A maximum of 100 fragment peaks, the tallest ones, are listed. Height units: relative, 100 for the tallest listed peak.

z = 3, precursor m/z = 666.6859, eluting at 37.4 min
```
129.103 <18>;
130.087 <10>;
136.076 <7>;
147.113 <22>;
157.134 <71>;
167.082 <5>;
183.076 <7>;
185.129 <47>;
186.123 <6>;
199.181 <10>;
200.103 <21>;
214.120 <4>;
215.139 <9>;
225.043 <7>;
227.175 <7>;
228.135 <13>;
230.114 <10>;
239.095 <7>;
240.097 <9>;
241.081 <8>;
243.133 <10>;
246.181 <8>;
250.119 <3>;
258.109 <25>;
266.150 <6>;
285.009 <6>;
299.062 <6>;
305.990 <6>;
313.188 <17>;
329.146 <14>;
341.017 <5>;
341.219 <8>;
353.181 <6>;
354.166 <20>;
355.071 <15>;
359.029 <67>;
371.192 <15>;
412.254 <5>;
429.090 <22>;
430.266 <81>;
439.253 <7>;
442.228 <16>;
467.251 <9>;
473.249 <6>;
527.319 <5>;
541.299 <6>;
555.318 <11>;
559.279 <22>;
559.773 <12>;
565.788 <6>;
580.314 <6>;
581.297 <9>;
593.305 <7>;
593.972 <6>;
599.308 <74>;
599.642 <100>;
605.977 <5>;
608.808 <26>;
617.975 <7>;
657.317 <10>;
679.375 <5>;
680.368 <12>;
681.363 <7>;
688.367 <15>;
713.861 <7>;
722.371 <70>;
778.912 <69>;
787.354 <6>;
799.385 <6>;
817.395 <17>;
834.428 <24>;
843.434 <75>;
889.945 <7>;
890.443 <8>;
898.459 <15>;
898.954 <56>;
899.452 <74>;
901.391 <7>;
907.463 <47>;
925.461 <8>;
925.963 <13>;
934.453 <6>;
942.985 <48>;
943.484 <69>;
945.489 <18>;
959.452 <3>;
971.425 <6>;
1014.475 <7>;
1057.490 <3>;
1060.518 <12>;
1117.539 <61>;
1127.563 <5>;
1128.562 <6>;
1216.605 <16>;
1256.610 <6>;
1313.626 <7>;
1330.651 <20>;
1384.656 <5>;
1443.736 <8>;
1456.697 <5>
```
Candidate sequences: {"LAQELLNVGDKEEEPSVK": "near certain"}
PTMs: none | Precursor mass error: +2.1 ppm | Explained intensity: 67% | Backbone bonds with an ion: 14 of 17
Explained peaks: y1+ at 147.113 | y2+ at 246.181 | y4+ at 430.266 | y7+ at 817.395 | y8+ at 945.489 | y8++ at 473.249 | y9+ at 1060.518 | y10+ at 1117.539 | y11+ at 1216.605 | y11++ at 608.808 | y12+ at 1330.651 | y13+ at 1443.736 | y13++ at 722.371 | y14++ at 778.912 | y15++ at 843.434 | y16++ at 907.463 | y17++ at 942.985 | b2+ at 185.129 | b3+ at 313.188 | b4+ at 442.228 | b5+ at 555.318 | y1-H2O+ at 129.103 | y1-NH3+ at 130.087 | y4-H2O+ at 412.254 | y5-H2O+ at 541.299 | y7-H2O+ at 799.385 | y12-NH3+ at 1313.626 | y12-NH3++ at 657.317 | y13-NH3++ at 713.861 | y15-H2O++ at 834.428 | y16-H2O++ at 898.459 | y16-NH3++ at 898.954 | a2+ at 157.134 | a5+ at 527.319 | int(NV-CO) at 186.123 | int(LL-CO) at 199.181 | int(AQ) at 200.103 | int(NV) at 214.120 | int(EL-CO) at 215.139 | int(LL) at 227.175 | int(LN) at 228.135 | int(QE-CO) at 230.114 | int(QE-H2O) at 240.097 | int(EL) at 243.133 | int(QE) at 258.109 | int(AQE) at 329.146 | int(LLN) at 341.219 | int(QEL-H2O) at 353.181 | int(QEL) at 371.192 | y16-NH3++ isotope at 899.452 | y17++ isotope at 943.484

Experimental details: The sample was obtained from Homo sapiens. The experiment used HCD for fragmentation.